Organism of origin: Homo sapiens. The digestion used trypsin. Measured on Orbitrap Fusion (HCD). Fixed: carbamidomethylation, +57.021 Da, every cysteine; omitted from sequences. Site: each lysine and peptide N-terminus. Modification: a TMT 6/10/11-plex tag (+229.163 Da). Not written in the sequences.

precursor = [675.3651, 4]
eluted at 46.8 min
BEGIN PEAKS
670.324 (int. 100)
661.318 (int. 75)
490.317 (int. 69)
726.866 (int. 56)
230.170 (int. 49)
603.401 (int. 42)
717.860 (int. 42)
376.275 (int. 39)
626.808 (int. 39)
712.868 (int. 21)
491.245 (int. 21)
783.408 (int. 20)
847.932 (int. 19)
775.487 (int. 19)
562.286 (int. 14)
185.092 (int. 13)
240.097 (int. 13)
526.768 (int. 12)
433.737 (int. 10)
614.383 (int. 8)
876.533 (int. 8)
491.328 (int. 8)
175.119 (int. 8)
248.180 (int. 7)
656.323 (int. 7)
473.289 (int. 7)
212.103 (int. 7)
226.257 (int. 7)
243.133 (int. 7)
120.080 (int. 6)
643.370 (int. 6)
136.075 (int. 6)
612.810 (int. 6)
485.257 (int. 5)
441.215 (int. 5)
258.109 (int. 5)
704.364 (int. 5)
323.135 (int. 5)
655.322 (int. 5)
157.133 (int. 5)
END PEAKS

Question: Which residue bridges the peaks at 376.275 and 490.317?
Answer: The gap is 114.042, which matches asparagine (N), residue mass 114.043.

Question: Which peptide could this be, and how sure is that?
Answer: LRDHDDAAESLIEQTTALNK (high)

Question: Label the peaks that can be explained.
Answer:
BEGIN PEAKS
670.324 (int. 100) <b10^2>
661.318 (int. 75) <b10-18^2>
490.317 (int. 69) <y2>
726.866 (int. 56) <b11^2>
230.170 (int. 49) <whole tag>
603.401 (int. 42) <y3>
717.860 (int. 42) <b11-18^2>
376.275 (int. 39) <y1>
626.808 (int. 39) <b9^2>
712.868 (int. 21) <n/a>
491.245 (int. 21) <b6^2>
783.408 (int. 20) <b12^2>
847.932 (int. 19) <b13^2>
775.487 (int. 19) <y5>
562.286 (int. 14) <b8^2>
185.092 (int. 13) <n/a>
240.097 (int. 13) <internal-EQ-18>
526.768 (int. 12) <b7^2>
433.737 (int. 10) <b5^2>
614.383 (int. 8) <b3>
876.533 (int. 8) <y6>
491.328 (int. 8) <n/a>
175.119 (int. 8) <n/a>
248.180 (int. 7) <n/a>
656.323 (int. 7) <n/a>
473.289 (int. 7) <y2-17>
212.103 (int. 7) <n/a>
226.257 (int. 7) <n/a>
243.133 (int. 7) <internal-IE>
120.080 (int. 6) <n/a>
643.370 (int. 6) <n/a>
136.075 (int. 6) <n/a>
612.810 (int. 6) <n/a>
485.257 (int. 5) <n/a>
441.215 (int. 5) <n/a>
258.109 (int. 5) <internal-EQ>
704.364 (int. 5) <n/a>
323.135 (int. 5) <n/a>
655.322 (int. 5) <n/a>
157.133 (int. 5) <n/a>
END PEAKS

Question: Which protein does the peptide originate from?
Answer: FGFR1 oncogene partner 2 (FGFR1OP2, Q9NVK5), residues 19 to 38.

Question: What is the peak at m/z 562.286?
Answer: You are looking at b8^2 at m/z 562.286, which corresponds to the first 8 residues (LRDHDDAA), charge 2+.